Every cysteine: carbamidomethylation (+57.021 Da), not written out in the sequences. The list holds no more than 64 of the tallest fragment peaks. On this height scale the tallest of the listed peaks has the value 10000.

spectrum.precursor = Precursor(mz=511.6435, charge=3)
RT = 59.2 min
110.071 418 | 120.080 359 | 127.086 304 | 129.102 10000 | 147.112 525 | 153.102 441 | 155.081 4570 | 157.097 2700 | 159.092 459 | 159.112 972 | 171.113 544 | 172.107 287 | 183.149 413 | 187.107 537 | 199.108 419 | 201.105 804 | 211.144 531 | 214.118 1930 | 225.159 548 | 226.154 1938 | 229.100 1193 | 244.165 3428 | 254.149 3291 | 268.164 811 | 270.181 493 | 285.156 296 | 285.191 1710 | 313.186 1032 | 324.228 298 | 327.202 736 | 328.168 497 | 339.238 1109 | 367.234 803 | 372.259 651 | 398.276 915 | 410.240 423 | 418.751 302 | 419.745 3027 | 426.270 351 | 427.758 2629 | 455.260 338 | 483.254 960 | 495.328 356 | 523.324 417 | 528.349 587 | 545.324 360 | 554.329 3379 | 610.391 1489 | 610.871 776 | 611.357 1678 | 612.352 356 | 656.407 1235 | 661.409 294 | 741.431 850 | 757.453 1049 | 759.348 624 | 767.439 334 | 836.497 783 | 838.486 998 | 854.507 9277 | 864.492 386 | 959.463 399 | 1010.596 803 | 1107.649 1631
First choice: GVGVLPGVPTGAGVKPK
Probability: 0.99
PTMs: none
Chemical formula: C70H121N19O19
Monoisotopic mass: 1531.9086 Da
Precursor mass error: +0.0 ppm
Explained intensity: 76%
Protein: Elastin (ELN, P15502)
Residues: 162-178
Neutral mass: 1531.909 Da
Residues the ladder does not order: G1-V2, G7-V8, G11-A12, G13-V14
Identified fragments: int(PG-28) at 127.086, a2 at 129.102, y1 at 147.112, int(PG) at 155.081, b2 at 157.097, int(PT-28) at 171.113, int(LP-28) at 183.149, int(PT) at 199.108, int(LP) at 211.144, b3 at 214.118, y2-18 at 226.154, y2 at 244.165, int(PGV) at 254.149, int(LPG) at 268.164, int(GVL) at 270.181, int(GAGV) at 285.156, a4 at 285.191, b4 at 313.186, int(GVLP) at 367.234, y3 at 372.259, a5 at 398.276, y9-18^2+ at 418.751, b5 at 426.270, y9^2+ at 427.758, int(PTGAGV) at 483.254, a6 at 495.328, b6 at 523.324, y5 at 528.349, y12-18^2+ at 545.324, y12^2+ at 554.329, y13^2+ at 610.871, y7 at 656.407, y8 at 757.453, y9-18 at 836.497, y9 at 854.507, y11 at 1010.596, y12 at 1107.649

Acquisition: Species of origin: Homo sapiens. Experimental condition: material: lung tissue; clinical group: adjacent non-malignant lung tissue; method: nanoLC-MS/MS, Q Exactive Plus, data-dependent, label-free. Fragmentation: HCD.